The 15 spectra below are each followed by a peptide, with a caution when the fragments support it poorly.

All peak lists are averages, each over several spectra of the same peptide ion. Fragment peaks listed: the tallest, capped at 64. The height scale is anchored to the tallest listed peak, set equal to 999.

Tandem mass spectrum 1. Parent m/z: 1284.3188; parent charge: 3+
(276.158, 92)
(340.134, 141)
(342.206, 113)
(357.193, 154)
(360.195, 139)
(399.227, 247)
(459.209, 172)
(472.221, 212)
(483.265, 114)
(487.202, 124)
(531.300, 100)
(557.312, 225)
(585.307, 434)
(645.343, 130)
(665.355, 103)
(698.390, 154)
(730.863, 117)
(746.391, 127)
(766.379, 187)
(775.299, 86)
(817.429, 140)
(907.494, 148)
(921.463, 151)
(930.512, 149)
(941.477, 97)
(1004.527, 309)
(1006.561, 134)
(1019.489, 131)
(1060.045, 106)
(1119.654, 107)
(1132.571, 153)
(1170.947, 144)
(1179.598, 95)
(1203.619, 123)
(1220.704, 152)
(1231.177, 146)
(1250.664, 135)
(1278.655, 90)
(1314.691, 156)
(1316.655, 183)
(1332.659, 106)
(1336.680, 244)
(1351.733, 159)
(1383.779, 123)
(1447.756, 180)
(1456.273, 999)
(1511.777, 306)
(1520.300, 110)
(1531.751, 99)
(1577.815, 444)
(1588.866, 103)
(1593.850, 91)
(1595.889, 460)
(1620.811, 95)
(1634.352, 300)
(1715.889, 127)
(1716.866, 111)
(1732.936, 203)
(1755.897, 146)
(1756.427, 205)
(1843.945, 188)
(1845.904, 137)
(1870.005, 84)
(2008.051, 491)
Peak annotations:
276.16  y2+ +EK
665.36  y5+ +FIE
907.49  y7+ +NK
1006.56  y8+ +V
1119.65  y9+ +L
1220.70  y10+ +T
1351.73  y11+ +M
1593.85  y13+ +EL
2008.05  y17+
1004.53  y17++
1019.49  b9+
1132.57  b10+ +L
1203.62  b11+ +A
1332.66  b12+ +E
730.86  b13++ +Q
1531.75  b14+ +A
766.38  b14++
1715.89  b16+ +LA
1843.95  b17+ +Q
1060.05  y18-NH3++
459.21  b4-H2O+
775.30  b7-NH3+
1278.66  parent-NH3+++
1716.87  b16+ isotope
Peptide: NTNFEDAKVLAEQALAQPTTDELMTLVNKFIEEK - 90%
Molecular formula: C169H272N42O58S
Theoretical neutral mass: 3849.9346 Da
Protein: Phosphoenolpyruvate-protein phosphotransferase (ptsI, P08839)
Species: Escherichia coli
Order taken from the database: N1-V9, L15-A16, P18-D21, E22-L23, N28-K29, F30-E32, E33-K34

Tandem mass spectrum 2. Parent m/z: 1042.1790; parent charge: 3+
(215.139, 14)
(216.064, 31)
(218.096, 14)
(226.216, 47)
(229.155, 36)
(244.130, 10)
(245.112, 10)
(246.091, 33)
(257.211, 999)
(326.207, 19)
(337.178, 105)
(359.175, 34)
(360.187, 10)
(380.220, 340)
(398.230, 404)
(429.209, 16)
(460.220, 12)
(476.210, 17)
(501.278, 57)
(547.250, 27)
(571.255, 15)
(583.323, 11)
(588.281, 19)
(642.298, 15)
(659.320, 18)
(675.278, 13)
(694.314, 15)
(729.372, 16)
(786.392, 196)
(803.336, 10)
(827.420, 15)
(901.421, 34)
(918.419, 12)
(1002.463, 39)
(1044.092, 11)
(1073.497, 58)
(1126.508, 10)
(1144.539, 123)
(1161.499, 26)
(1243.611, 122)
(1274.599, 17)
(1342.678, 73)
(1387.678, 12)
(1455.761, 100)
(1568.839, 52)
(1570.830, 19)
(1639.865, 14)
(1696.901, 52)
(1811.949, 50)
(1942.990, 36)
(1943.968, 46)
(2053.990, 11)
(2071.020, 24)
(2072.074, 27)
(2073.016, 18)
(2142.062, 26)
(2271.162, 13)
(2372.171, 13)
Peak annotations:
246.09  b2+ +NM
359.18  b3+ +I
460.22  b4+ +T
588.28  b6+ +GA
659.32  b7+ +A
918.42  b9+ +QM
1161.50  b12+ +DGA
1274.60  b13+ +I
1387.68  b14+ +L
1943.97  b20+
571.26  b6-NH3+
642.30  b7-NH3+
218.10  a2+
Peptide: NMITGAAQMDGAILVVAATDGPM[Oxidation]PQTREHI - 90%
Molecular formula: C131H218N38O44S3
Theoretical neutral mass: 3123.5151 Da
Order taken from the database: N1-M2, G5-A6, Q8-M9, D10-A12, V15-D20, G21-I30

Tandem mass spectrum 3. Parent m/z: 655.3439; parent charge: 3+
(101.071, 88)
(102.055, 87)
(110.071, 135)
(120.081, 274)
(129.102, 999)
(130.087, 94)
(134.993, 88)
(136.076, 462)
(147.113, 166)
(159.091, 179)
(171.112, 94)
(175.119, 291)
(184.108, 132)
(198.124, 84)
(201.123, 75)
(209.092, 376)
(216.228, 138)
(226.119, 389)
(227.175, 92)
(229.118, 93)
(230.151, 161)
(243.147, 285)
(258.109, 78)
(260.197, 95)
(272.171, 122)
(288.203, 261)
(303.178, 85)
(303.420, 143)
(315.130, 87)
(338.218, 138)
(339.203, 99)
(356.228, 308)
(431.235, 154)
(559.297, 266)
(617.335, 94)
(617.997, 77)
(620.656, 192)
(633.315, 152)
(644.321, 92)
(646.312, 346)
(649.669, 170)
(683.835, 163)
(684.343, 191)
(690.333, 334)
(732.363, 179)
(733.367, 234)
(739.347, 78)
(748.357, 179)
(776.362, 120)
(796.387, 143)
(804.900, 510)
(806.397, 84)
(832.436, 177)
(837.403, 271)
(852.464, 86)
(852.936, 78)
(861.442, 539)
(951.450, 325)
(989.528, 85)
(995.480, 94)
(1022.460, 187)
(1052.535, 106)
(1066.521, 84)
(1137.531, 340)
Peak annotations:
175.12  y1+ +R
303.18  y2+ +Q
431.24  y3+ +Q
559.30  y4+ +Q
690.33  y5+ +M
837.40  y6+ +F
951.45  y7+ +N
1137.53  y8+ +W
633.32  y9++ +K
683.84  y10++ +T
748.36  y11++ +E
804.90  y12++ +L
861.44  y13++ +L
617.34  y14+++ +K
243.15  b2+ +NK
356.23  b3+ +L
739.35  y11-H2O++
796.39  y12-NH3++
852.94  y13-NH3++
226.12  b2-NH3+
338.22  b3-H2O+
339.20  b3-NH3+
649.67  parent-NH3+++
227.18  internal LL
230.15  internal TK
101.07  imm Q
102.06  imm E
120.08  imm F
159.09  imm W
684.34  y10++ isotope
Peptide: NKLLETKWNFMQQQR - 99%
Molecular formula: C87H138N26O24S
Theoretical neutral mass: 1963.0098 Da
Order taken from the database: none

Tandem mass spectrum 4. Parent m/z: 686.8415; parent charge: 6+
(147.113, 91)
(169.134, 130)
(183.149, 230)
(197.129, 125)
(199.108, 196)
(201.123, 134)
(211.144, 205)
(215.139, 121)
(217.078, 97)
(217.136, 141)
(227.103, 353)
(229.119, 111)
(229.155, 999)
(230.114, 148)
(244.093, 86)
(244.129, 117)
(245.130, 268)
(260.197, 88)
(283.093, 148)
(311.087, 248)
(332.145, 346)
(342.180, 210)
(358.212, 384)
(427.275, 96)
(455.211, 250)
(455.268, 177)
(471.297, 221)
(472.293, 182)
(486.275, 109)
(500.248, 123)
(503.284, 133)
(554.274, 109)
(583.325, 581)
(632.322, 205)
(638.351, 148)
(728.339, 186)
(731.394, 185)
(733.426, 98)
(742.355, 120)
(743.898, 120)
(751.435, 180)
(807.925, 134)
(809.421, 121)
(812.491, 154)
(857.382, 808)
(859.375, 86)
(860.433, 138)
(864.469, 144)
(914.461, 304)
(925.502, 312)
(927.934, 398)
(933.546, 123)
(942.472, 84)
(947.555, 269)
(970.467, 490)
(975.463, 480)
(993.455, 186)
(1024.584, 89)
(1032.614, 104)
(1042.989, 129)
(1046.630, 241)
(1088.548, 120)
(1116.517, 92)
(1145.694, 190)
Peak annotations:
147.11  y1+ +K
812.49  y8+
927.93  b18++
993.46  b19++ +M
1042.99  b20++ +V
1116.52  b21++ +F
201.12  y2-NH3+
Peptide: NAADEDRDALRAALEGADMVFIAAGMGGGTGTGAAPVVAEVAK - 60%

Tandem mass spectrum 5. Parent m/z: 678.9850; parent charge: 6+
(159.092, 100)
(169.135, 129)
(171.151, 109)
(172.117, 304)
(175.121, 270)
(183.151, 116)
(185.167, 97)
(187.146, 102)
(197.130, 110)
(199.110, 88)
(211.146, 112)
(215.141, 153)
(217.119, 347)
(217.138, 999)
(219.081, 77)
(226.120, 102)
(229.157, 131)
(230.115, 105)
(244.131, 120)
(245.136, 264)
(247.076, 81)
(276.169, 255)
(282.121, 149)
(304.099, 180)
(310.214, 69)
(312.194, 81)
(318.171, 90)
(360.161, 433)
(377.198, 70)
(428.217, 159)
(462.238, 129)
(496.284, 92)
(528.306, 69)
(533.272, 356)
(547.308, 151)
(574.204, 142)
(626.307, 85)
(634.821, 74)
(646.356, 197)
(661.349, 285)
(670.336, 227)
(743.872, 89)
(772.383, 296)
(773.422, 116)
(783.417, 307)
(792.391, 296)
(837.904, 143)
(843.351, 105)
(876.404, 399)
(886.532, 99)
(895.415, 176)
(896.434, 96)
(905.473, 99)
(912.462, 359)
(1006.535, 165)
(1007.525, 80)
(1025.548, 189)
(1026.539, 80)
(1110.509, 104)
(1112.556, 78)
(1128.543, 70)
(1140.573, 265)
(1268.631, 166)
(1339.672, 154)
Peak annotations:
175.12  y1+ +R
276.17  y2+ +T
462.24  y4+ +GE
533.27  y5+ +A
646.36  y6+ +I
783.42  y7+ +H
912.46  y8+ +E
1025.55  y9+ +I
1140.57  y10+ +D
1268.63  y11+ +Q
634.82  y11++
1339.67  y12+ +A
670.34  y12++
743.87  y13++ +F
772.38  y14++ +G
837.90  y15++ +M
895.42  y16++ +D
1007.53  y9-H2O+
626.31  y11-NH3++
304.10  internal DMG
360.16  internal LDM
428.22  internal AQDI
1026.54  y9+ isotope
Peptide: N[Deamidated]FDC[Carbamidomethyl]RAVETLILDEADRM[Oxidation]LDMGFAQDIEHIAGETR - 85%
Molecular formula: C171H270N48O61S3
Theoretical neutral mass: 4067.8663 Da
Protein: ATP-dependent RNA helicase SrmB (srmB, P21507)
Species: Escherichia coli
Order taken from the database: N1-L19, G32-E33

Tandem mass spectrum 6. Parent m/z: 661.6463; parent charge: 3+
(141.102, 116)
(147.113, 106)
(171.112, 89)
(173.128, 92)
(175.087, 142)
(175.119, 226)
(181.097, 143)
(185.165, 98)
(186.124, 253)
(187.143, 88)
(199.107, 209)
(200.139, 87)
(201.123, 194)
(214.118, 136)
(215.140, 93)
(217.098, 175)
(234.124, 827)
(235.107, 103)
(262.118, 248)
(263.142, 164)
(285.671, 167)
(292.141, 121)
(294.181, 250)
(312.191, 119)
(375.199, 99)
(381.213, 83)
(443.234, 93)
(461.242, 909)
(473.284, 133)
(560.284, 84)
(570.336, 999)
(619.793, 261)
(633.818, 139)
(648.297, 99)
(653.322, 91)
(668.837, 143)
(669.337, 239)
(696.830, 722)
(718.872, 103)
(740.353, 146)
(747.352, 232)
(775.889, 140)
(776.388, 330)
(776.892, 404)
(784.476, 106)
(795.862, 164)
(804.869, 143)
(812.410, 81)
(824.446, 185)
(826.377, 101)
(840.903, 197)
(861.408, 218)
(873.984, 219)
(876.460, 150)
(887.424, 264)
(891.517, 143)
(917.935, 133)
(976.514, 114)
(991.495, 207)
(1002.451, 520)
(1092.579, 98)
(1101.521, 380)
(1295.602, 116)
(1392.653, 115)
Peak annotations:
175.12  y1+ +R
653.32  y5+
740.35  y6+ +S
887.42  y7+ +F
1002.45  y8+ +D
1101.52  y9+ +V
619.79  y10++ +H
1295.60  y11+ +G
648.30  y11++
1392.65  y12+ +P
696.83  y12++
804.87  y14++ +DT
262.12  b2+ +NF
375.20  b3+ +I
795.86  y14-H2O++
234.12  a2+
292.14  internal PGH
Peptide: NFIDTPGHVDFSYEVSR - 99%
Molecular formula: C89H127N23O29
Theoretical neutral mass: 1981.9170 Da
Protein: Elongation factor 4 (lepA, P60785)
Species: Escherichia coli
Order taken from the database: N1-F2, D4-T5, Y13-S16

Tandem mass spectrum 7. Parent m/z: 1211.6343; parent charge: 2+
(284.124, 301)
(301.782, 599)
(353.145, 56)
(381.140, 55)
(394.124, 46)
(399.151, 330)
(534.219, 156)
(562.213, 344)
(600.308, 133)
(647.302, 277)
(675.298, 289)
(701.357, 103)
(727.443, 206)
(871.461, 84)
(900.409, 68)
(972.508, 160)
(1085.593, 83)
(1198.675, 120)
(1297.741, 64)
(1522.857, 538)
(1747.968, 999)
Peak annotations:
600.31  y5+
701.36  y6+ +T
871.46  y8+ +GI
972.51  y9+ +T
1085.59  y10+ +I
1198.68  y11+ +L
1297.74  y12+ +V
1522.86  y15+ +PGA
1747.97  y17+ +PQ
284.12  b3+ +PAD
399.15  b4+ +D
562.21  b5+ +Y
675.30  b6+ +L
900.41  b8+ +PQ
381.14  b4-H2O+
534.22  a5+
647.30  a6+
394.12  internal DDY
Peptide: PADDYLPQPGAVLITGITPQEAR - 99%
Molecular formula: C108H172N28O35
Theoretical neutral mass: 2421.2540 Da
Protein: Exodeoxyribonuclease I (sbcB, P04995)
Species: Escherichia coli
Order taken from the database: P1-D3, P7-Q8, P9-A11, G16-I17, P19-R23

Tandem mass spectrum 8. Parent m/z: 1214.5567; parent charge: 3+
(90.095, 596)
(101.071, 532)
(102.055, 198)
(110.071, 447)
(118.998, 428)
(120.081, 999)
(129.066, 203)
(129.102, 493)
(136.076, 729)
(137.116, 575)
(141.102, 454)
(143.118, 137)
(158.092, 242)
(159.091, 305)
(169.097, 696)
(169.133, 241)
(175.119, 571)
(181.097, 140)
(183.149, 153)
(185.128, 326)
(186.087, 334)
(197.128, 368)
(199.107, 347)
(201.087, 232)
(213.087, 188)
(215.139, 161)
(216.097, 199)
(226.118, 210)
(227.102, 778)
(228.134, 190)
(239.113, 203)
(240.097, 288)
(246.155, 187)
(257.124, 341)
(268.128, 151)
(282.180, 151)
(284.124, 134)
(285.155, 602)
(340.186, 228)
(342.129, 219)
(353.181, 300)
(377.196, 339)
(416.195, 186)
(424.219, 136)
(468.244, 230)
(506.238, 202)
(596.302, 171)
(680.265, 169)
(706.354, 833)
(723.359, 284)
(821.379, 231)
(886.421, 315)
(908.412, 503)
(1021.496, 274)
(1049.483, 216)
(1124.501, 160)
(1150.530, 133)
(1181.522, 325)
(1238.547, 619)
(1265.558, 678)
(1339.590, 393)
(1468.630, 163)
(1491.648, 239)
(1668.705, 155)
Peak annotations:
175.12  y1+ +R
246.16  y2+ +A
377.20  y3+ +M
506.24  y4+ +E
706.35  y6+ +SL
821.38  y7+ +D
908.41  y8+ +S
1021.50  y9+ +I
1124.50  y10+ +C
1181.52  y11+ +G
1238.55  y12+ +G
1339.59  y13+ +T
1468.63  y14+ +E
1668.71  y16+ +AE
186.09  b2+ +NA
285.16  b3+ +V
416.20  b4+ +M
723.36  b7+ +VAH
886.42  b8+ +Y
1049.48  b9+ +Y
1150.53  b10+ +T
1265.56  b11+ +D
1491.65  b13+ +PE
268.13  b3-NH3+
353.18  b7-H2O++
158.09  a2+
185.13  internal LA
199.11  internal PE-CO
201.09  internal AE
213.09  internal DP
216.10  internal TGG
227.10  internal PE
257.12  internal QQ
340.19  internal PEI
342.13  internal DPE
468.24  internal PEIQ
596.30  internal PEIQQ
101.07  imm Q
102.06  imm E
110.07  imm H
136.08  imm Y
Peptide: NAVMVAHYYTDPEIQQLAEETGGCISDSLEMAR - 99%
Molecular formula: C154H241N41O55S3
Theoretical neutral mass: 3640.6484 Da
Protein: Quinolinate synthase (nadA, P11458)
Species: Escherichia coli
Order taken from the database: N1-A2, V5-H7, P12-E13, I14-L17, A18-E19, S28-L29

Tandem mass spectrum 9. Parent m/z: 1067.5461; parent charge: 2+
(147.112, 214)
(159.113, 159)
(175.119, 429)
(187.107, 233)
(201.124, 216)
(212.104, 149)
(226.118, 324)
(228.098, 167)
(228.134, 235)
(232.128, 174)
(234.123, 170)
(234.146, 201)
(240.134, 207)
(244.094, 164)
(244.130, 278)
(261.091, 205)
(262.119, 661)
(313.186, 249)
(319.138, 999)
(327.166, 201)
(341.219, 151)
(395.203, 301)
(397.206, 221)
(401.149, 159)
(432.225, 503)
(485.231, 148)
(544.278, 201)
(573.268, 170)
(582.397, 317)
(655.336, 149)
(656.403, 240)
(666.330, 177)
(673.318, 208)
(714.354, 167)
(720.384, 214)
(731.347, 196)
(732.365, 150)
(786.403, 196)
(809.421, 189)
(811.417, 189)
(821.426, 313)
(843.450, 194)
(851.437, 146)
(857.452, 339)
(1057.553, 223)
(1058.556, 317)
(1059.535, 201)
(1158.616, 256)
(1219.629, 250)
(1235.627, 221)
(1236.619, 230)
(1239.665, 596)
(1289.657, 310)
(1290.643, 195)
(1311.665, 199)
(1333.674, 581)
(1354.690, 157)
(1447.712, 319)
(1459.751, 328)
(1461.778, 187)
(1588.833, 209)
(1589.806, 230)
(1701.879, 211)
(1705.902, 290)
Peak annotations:
147.11  y1+ +K
720.38  y7+
857.45  y8+ +H
1057.55  y10+ +TV
1158.62  y11+ +T
1289.66  y12+ +M
1459.75  y14+ +GL
1588.83  y15+ +E
1701.88  y16+ +I
851.44  y16++
732.37  b7+
786.40  y15-NH3++
714.35  b7-H2O+
1059.54  b10-H2O+
1058.56  parent-H2O++
1290.64  y12+ isotope
Peptide: N[Deamidated]FGIIEGLMTTVHATTATQK - 99%
Molecular formula: C93H152N24O31S
Theoretical neutral mass: 2133.0776 Da
Protein: Glyceraldehyde-3-phosphate dehydrogenase A (gapA, P0A9B2)
Species: Escherichia coli
Order taken from the database: N1-I4, T11-V12, A14-Q19

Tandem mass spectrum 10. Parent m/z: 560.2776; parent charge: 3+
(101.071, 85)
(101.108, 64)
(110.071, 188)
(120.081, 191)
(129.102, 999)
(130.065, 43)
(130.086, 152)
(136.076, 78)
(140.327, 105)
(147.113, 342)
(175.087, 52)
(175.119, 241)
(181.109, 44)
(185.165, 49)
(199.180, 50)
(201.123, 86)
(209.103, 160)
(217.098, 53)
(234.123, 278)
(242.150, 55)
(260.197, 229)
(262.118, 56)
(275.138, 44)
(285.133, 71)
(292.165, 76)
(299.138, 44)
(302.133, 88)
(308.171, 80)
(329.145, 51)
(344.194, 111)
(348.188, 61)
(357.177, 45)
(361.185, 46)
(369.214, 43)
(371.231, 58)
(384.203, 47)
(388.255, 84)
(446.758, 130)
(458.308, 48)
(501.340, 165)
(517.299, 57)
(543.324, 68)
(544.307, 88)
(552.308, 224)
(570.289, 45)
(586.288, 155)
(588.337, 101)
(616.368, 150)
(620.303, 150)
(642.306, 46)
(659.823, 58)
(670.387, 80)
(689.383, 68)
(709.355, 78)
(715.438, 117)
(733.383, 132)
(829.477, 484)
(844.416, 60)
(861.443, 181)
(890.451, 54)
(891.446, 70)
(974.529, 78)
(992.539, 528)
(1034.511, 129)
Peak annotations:
147.11  y1+ +K
260.20  y2+ +I
517.30  y4+ +QE
588.34  y5+ +A
689.38  y6+ +T
1034.51  y11+
586.29  y12++ +H
659.82  y13++ +F
709.36  y14++ +V
262.12  b2+ +NF
361.19  b3+ +V
129.10  y1-H2O+
130.09  y1-NH3+
371.23  y3-H2O+
234.12  a2+
329.15  internal AQE
384.20  internal VFH
101.07  imm Q
101.11  imm K
110.07  imm H
120.08  imm F
Peptide: NFVFHGGSGSTAQEIK - 99%
Molecular formula: C74H111N21O24
Theoretical neutral mass: 1677.8111 Da
Protein: Fructose-bisphosphate aldolase class 2 (fbaA, P0AB71)
Species: Escherichia coli
Order taken from the database: N1-F2, G6-S10, Q13-E14

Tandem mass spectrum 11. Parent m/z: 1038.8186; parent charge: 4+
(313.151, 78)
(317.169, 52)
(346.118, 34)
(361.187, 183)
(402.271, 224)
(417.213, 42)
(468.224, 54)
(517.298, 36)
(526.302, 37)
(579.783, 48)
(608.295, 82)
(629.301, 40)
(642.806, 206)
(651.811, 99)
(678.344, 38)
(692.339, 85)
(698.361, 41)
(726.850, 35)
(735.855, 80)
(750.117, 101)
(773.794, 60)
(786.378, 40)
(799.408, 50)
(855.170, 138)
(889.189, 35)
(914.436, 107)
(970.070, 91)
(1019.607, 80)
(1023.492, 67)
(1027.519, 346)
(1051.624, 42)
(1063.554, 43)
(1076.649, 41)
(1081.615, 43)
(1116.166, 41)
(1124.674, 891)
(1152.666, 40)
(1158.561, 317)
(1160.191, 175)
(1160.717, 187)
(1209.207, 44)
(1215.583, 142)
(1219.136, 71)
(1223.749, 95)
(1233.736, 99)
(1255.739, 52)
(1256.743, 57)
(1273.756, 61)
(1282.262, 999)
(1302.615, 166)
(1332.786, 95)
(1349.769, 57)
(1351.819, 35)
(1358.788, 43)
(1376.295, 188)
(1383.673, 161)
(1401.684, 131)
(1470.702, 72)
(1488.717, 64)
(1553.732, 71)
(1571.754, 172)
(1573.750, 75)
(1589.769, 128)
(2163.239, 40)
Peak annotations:
402.27  y4+
517.30  y5+ +D
1223.75  y11+
970.07  y18++
1019.61  y19++ +V
1124.67  y21++ +PI
750.12  y21+++
1160.19  y22++ +A
773.79  y22+++
1233.74  y23++ +F
1282.26  y24++ +P
855.17  y24+++
1332.79  y25++ +T
1376.30  y26++ +S
361.19  b3+ +NFV
698.36  b6+ +LSH
799.41  b7+ +T
914.44  b8+ +D
1027.52  b9+ +L
1158.56  b10+ +M
579.78  b10++
1215.58  b11+ +G
608.30  b11++
1302.62  b12+ +S
651.81  b12++
1401.68  b13+ +V
1488.72  b14+ +S
1589.77  b15+ +T
1116.17  y21-NH3++
642.81  b12-H2O++
1383.67  b13-H2O+
692.34  b13-H2O++
1470.70  b14-H2O+
735.86  b14-H2O++
1571.75  b15-H2O+
786.38  b15-H2O++
417.21  internal TPFA
526.30  internal PFAPI
Peptide: NFVLSHTDLMGSVSTPFAPIVNTATSLKPVRQLLDAALK - 99%
Molecular formula: C187H307N49O55S
Theoretical neutral mass: 4151.2453 Da
Protein: Anaerobic glycerol-3-phosphate dehydrogenase subunit C (glpC, P0A996)
Species: Escherichia coli
Order taken from the database: N1-V3, L4-H6, P19-I20, N22-K28, P29-L34, A36-K39

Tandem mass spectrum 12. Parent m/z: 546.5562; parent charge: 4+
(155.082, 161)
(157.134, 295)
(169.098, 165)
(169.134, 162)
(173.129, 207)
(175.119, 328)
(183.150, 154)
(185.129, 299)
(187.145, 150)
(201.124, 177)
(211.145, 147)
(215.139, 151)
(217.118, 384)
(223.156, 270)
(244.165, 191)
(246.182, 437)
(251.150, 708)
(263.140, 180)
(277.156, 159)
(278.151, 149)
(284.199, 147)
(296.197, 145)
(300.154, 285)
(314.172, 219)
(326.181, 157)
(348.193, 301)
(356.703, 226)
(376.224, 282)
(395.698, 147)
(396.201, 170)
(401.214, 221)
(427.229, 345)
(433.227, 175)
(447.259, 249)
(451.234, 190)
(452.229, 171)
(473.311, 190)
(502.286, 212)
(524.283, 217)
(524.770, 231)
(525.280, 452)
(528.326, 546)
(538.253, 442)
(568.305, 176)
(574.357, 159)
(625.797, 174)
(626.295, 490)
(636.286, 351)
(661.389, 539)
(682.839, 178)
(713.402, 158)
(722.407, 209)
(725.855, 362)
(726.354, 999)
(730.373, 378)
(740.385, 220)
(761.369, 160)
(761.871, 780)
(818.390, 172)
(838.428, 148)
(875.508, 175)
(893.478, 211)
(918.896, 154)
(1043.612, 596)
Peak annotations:
246.18  y2+ +VK
173.13  y3++ +V
473.31  y5+ +GA
574.36  y6+ +T
661.39  y7+ +S
875.51  y9+ +TL
1043.61  y11+ +PA
722.41  y16++
155.08  b2+ +PG
568.31  b6+
740.39  b8+ +TA
713.40  y16-H2O++
326.18  b7-H2O++
Peptide: PGLKGDTAGTGGKPATLSTGAVVK - 90%
Molecular formula: C94H163N27O32
Theoretical neutral mass: 2182.1957 Da
Protein: Elongation factor P (efp, P0A6N4)
Species: Escherichia coli
Order taken from the database: P1-G2, L3-D6, T7-A8, G9-K13, P14-A15, T16-L17, G20-A21, V23-K24

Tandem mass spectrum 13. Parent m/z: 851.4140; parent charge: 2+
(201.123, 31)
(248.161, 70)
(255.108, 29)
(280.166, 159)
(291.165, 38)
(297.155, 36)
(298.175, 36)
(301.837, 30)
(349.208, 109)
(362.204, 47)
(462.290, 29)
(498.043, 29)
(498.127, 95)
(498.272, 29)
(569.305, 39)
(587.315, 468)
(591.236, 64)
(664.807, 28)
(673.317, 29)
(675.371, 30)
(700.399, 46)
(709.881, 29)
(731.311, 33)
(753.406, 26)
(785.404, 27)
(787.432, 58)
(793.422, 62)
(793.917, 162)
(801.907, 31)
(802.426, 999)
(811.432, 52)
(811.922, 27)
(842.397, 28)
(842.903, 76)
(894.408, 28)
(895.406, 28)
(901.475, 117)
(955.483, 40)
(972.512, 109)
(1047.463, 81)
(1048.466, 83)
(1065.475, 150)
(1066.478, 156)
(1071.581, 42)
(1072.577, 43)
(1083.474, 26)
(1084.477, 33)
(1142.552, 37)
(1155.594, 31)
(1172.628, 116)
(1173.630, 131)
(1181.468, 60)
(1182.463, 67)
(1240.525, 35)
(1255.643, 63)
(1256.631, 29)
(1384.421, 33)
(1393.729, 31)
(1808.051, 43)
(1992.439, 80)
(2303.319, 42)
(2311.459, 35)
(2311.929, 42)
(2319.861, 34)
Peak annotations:
248.16  y2+ +TK
349.21  y3+ +T
462.29  y4+ +I
675.37  y11++
1240.53  b10+
709.88  y12-H3PO4++
255.11  b3-H3PO4+
1142.55  b10-H3PO4+
1255.64  b11-H3PO4+
802.43  parent-H3PO4++
842.40  parent-H2O++
842.90  parent-NH3++
362.20  internal FIT
1256.63  b11-H3PO4+ isotope
Peptide: NAS[Phospho]VNREELFITTK - 90%
Molecular formula: C70H117N20O27P
Theoretical neutral mass: 1700.8135 Da
Protein: Methylglyoxal reductase DkgA (dkgA, Q46857)
Species: Escherichia coli
Order taken from the database: N1-S3, V4-F10, T13-K14

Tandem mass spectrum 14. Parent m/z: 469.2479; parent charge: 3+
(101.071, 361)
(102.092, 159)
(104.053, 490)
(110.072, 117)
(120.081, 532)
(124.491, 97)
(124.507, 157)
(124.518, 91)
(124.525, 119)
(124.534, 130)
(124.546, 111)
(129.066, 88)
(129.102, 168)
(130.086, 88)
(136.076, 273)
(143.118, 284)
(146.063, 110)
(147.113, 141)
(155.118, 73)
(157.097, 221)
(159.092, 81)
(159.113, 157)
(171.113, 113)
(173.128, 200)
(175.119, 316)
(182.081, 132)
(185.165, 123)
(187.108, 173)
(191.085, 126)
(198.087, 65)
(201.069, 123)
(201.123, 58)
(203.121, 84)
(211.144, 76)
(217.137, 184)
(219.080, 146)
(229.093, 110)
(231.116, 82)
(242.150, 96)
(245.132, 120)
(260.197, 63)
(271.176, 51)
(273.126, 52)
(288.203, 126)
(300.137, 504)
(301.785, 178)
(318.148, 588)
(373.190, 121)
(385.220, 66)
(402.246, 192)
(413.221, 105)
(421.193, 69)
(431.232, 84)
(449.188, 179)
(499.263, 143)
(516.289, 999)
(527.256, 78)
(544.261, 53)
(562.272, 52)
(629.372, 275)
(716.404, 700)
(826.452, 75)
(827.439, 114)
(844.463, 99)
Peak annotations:
175.12  y1+ +R
288.20  y2+ +I
402.25  y3+ +N
516.29  y4+ +N
629.37  y5+ +L
716.40  y6+ +S
844.46  y7+ +Q
219.08  b2+ +MS
318.15  b3+ +V
449.19  b4+ +M
562.27  b5+ +L
271.18  y2-NH3+
385.22  y3-NH3+
499.26  y4-NH3+
826.45  y7-H2O+
827.44  y7-NH3+
201.07  b2-H2O+
300.14  b3-H2O+
544.26  b5-H2O+
191.09  a2+
421.19  a4+
159.11  internal SV-CO
173.13  internal SL-CO
187.11  internal SV
201.12  internal SL
203.12  internal VM-CO
217.14  internal ML-CO
229.09  internal NN
231.12  internal VM
242.15  internal LQ
245.13  internal ML
373.19  internal MLQ
431.23  internal SVML
101.07  imm Q
104.05  imm M
Peptide: MSVMLQSLNNIR - 99%
Molecular formula: C58H104N18O18S2
Theoretical neutral mass: 1404.7217 Da
Protein: DNA-binding protein StpA (stpA, P0ACG1)
Species: Escherichia coli
Order taken from the database: M1-S2

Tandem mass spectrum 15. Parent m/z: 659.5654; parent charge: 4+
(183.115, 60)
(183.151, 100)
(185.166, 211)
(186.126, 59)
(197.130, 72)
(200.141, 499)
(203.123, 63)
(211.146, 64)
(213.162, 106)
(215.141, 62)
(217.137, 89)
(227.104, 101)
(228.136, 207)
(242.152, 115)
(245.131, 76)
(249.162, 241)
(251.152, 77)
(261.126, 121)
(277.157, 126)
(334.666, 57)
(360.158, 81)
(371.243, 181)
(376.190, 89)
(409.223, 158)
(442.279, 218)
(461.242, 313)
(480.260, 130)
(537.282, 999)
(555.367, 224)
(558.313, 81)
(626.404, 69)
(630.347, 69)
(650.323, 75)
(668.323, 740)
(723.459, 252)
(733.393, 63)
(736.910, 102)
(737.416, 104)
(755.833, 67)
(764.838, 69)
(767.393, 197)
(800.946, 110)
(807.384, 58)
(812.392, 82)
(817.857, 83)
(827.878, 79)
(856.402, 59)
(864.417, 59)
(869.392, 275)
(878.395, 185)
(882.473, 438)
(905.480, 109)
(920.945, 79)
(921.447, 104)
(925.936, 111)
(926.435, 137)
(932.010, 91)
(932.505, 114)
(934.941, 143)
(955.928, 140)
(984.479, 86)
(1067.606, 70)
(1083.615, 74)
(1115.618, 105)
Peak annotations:
409.22  y3+ +SFR
480.26  y4+ +A
537.28  y5+ +G
668.32  y6+ +M
334.67  y6++
767.39  y7+ +V
228.14  b2+ +NI
827.88  b12++
878.40  b13++ +T
934.94  b14++ +I
984.48  b15++ +V
869.39  b13-H2O++
925.94  b14-H2O++
926.44  b14-NH3++
200.14  a2+
185.17  internal IV-CO
197.13  internal TI-H2O
213.16  internal IV
215.14  internal TI
249.16  internal IY-CO
277.16  internal IY
Peptide: NIYDYYKQHHYETIVMGASFR - 90%
Molecular formula: C121H171N31O34S
Theoretical neutral mass: 2634.2325 Da
Protein: Transaldolase A (talA, P0A867)
Species: Escherichia coli
Order taken from the database: N1-I2, Y3-E12, S19-R21

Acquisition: Sample origin: Escherichia coli. Frag. method: HCD.